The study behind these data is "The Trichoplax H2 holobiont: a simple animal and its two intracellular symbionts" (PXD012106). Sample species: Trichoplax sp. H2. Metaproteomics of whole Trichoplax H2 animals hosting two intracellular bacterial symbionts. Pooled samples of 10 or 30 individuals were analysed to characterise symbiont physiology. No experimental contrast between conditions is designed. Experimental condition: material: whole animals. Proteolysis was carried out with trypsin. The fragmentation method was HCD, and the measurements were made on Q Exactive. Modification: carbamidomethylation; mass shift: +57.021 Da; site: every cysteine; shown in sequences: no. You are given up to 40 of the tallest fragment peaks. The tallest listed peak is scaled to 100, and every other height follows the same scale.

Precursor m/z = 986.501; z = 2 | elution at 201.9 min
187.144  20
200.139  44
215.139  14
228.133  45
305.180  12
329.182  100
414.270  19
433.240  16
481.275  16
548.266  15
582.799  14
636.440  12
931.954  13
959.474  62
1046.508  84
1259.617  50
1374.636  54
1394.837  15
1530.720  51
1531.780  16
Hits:
1. TLNIGVDGGVSPSNIDQSAK (prob. 99%)
Matched intensity: 87%
Backbone bonds with an ion: 10 of 19
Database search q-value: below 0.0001
Neutral mass: 1970.987 Da
Residues whose order the peaks leave open: T1-L2, G5-V6, G8-V10, P12-I15, S18-K20
Ions assigned: 187.144 [a2], 200.139 [y2-H2O], 215.139 [b2], 228.133 [int LN], 305.180 [y3], 329.182 [b3], 433.240 [y4], 481.275 [b5-H2O], 548.266 [y5], 959.474 [y9], 1046.508 [y10], 1259.617 [y13], 1374.636 [y14], 1530.720 [y16]